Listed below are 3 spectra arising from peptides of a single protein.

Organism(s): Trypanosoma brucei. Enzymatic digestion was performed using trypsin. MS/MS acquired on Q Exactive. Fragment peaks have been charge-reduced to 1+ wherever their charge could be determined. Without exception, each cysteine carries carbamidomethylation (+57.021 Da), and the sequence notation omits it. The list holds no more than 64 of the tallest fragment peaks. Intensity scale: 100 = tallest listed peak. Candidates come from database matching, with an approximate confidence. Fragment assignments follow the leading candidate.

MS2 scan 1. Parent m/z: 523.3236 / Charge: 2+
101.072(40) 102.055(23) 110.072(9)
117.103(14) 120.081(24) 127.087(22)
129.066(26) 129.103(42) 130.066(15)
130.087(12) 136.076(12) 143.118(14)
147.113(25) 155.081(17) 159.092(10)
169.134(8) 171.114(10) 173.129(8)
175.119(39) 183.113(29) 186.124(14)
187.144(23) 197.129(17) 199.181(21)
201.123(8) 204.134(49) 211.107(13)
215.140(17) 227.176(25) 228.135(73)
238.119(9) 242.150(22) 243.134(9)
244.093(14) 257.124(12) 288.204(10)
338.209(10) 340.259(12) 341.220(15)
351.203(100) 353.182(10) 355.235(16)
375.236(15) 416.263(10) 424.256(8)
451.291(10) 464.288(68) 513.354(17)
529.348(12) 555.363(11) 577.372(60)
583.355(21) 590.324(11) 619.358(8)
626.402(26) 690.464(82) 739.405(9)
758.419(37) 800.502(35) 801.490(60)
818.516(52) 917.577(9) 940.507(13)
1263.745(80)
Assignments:
  147.113 y1 +K
  204.134 y2 +G
  351.203 y3 +F
  464.288 y4 +L
  577.372 y5 +I
  818.516 y7 +QL
  917.577 y8 +V
  129.066 b2 +GA
  228.135 b3 +V
  129.103 y1-H2O
  130.087 y1-NH3
  186.124 y2-H2O
  801.490 y7-NH3
  101.072 a2
  143.118 int. AV-CO
  171.114 int. AV
  199.181 int. LI-CO
  227.176 int. LI
  242.150 int. QL
  340.259 int. LIL
  341.220 int. VQL
  355.235 int. QLI
  120.081 Imm-F
Suggested sequence: GAVQLILFGK - 0.99

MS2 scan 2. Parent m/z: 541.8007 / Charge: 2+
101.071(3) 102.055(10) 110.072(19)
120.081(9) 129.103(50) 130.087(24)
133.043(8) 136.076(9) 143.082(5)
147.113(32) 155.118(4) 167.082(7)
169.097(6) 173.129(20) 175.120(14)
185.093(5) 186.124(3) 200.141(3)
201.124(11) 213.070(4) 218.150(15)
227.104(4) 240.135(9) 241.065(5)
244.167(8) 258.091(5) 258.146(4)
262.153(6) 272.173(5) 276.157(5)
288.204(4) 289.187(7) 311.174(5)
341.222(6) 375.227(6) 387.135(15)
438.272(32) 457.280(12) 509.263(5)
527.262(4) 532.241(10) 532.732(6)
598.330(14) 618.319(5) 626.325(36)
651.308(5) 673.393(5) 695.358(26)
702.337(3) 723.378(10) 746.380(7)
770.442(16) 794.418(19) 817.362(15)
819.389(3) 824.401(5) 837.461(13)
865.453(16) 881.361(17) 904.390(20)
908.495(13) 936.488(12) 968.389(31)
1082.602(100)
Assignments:
  147.113 y1 +K
  218.150 y2 +A
  289.187 y3 +A
  457.280 y5 +PA
  527.262 b5
  626.325 b6 +V
  723.378 b7 +P
  794.418 b8 +A
  865.453 b9 +A
  936.488 b10 +A
  129.103 y1-H2O
  130.087 y1-NH3
  200.141 y2-H2O
  201.124 y2-NH3
  908.495 y10-H2O
  598.330 a6
  837.461 a9
  1082.602 precursor
  240.135 int. PAA
  311.174 int. PAAA
Suggested sequence: RDAPSVPAAAK - 0.99

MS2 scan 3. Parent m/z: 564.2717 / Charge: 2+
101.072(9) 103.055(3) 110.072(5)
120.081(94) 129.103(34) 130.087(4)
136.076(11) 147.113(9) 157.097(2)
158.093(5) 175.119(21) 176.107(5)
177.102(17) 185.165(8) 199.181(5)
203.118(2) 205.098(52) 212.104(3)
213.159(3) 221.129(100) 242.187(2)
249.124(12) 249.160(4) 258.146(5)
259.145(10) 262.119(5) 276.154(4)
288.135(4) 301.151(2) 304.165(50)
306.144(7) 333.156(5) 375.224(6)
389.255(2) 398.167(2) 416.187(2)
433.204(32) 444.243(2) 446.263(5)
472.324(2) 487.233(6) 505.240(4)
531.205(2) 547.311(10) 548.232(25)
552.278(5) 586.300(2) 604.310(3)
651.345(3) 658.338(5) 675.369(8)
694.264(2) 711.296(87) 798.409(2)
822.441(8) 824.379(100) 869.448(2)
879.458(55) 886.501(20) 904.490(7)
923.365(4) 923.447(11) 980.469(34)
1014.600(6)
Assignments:
  175.119 y1 +R
  433.204 y3 +EE
  548.232 y4 +D
  711.296 y5 +Y
  923.447 y7 +VL
  980.469 y8 +G
  205.098 b2 +FG
  304.165 b3 +V
  824.379 b7
  158.093 y1-NH3
  531.205 y4-NH3
  694.264 y5-NH3
  177.102 a2
  129.103 int. GV-CO
  157.097 int. GV
  185.165 int. VL-CO
  213.159 int. VL
  120.081 Imm-F
  136.076 Imm-Y
Suggested sequence: FGVLYDEER - 0.99

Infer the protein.
Cation/H+ exchanger transmembrane domain-containing protein (Tb11.03.0300, Q387G6).

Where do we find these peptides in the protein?
FGVLYDEER (286-294), GAVQLILFGK (295-304), RDAPSVPAAAK (791-801).

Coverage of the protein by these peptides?
In residues: 30 of 801, or 4%.